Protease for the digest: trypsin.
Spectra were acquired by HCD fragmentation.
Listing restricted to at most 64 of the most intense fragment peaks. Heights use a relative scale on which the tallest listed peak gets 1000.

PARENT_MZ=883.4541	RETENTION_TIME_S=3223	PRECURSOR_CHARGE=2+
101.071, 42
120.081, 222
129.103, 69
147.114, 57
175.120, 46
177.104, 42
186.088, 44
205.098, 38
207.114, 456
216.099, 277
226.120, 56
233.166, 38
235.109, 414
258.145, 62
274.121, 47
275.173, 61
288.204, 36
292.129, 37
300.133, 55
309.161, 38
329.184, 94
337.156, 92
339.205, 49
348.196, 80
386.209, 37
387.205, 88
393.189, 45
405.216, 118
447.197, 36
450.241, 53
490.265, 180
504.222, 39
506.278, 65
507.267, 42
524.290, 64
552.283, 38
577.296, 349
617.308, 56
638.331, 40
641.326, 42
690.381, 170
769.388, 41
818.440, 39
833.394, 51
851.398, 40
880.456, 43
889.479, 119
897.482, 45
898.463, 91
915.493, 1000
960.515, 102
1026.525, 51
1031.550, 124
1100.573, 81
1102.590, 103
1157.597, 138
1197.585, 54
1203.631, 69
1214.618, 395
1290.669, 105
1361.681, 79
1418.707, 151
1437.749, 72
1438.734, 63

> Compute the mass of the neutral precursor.
That works out to 1764.894 Da: (m/z − 1.00728) × 2.

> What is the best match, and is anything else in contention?
SFLGFGGGQPQLSSQQK - 0.99

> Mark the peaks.
* 147.114 = y1
* 275.173 = y2
* 490.265 = y4
* 577.296 = y5
* 690.381 = y6
* 818.440 = y7
* 915.493 = y8
* 1100.573 = y10
* 1157.597 = y11
* 1214.618 = y12
* 1361.681 = y13
* 1418.707 = y14
* 235.109 = b2
* 348.196 = b3
* 405.216 = b4
* 552.283 = b5
* 129.103 = y1-H2O
* 258.145 = y2-NH3
* 386.209 = y3-NH3
* 897.482 = y8-H2O
* 898.463 = y8-NH3
* 1026.525 = y9-NH3
* 1197.585 = y12-NH3
* 387.205 = b4-H2O
* 833.394 = b9-H2O
* 207.114 = a2
* 524.290 = a5
* 177.104 = int GF-CO
* 186.088 = int GQ
* 205.098 = int GF
* 216.099 = int SQ
* 226.120 = int QP
* 300.133 = int GGGQ
* 329.184 = int QLS
* 339.205 = int PQL
* 641.326 = int PQLSSQ
* 101.071 = Q immonium
* 120.081 = F immonium